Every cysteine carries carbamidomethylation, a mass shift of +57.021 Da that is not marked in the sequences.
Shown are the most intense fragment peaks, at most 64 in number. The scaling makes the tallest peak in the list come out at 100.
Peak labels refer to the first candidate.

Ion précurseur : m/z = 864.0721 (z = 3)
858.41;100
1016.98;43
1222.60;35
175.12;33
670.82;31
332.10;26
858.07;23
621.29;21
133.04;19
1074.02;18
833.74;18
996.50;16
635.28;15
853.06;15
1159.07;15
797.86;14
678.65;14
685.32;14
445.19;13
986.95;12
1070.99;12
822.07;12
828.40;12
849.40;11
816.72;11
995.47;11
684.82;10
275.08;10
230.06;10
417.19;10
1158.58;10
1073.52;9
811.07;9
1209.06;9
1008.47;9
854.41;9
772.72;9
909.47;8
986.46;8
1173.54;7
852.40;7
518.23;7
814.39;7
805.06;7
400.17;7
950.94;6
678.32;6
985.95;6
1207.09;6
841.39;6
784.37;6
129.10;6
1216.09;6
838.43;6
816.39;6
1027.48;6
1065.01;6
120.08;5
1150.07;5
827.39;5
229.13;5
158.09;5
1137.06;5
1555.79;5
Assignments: no ion series assigned
Suggested sequence: not identified

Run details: The enzyme used for digestion was trypsin. Instrument: Orbitrap Exploris 480, HCD.